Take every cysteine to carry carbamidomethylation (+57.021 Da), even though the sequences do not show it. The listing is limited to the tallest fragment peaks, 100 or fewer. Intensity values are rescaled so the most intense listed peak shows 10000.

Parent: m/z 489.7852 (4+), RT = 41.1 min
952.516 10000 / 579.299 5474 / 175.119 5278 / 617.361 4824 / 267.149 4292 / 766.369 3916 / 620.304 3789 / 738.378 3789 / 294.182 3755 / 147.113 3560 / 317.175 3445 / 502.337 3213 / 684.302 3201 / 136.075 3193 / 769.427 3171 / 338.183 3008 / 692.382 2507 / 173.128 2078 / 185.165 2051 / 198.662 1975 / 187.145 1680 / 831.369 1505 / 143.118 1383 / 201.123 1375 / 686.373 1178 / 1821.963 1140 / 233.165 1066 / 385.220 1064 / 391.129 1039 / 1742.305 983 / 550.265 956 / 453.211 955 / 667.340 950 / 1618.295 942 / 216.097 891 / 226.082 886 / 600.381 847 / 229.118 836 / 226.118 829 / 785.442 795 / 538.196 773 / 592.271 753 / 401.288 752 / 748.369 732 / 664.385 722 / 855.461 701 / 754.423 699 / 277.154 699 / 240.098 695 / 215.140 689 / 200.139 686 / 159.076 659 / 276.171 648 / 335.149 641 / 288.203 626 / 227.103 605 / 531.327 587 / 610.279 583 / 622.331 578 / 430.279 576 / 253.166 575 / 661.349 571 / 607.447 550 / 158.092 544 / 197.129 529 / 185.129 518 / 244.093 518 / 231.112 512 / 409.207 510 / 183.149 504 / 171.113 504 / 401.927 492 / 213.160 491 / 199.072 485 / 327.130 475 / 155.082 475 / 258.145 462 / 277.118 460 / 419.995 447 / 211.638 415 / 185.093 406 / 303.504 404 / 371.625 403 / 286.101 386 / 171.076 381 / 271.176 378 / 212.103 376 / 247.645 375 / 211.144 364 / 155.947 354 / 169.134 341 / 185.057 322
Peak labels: y1 +R (175.119), y2 +I (288.203), y3 +I (401.288), y4 +T (502.337), y5 +D (617.361), y6 +H (754.423), y7 +T (855.461), y8 +P (952.516), b3 +LRD (385.220), b5 +HG (579.299), b6 +L (692.382), y1-NH3 (158.092), y2-NH3 (271.176), b2-NH3 (253.166), b6-NH3++ (338.183), a6 (664.385)
Interpretation: LRDHGLLAKPTHDTIIR
Posterior probability: 99%
Theoretical neutral mass: 1955.1065 Da | Error: +2.7 ppm | Share of listed intensity explained: 32% | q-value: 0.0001 | Order taken from the database: L1-D3, H4-G5, L7-K9

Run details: This one is from Schistosoma mansoni. Conditions of this sample: material: esophageal fragment; time: adult, 45 days after mouse infection. The protease used was trypsin.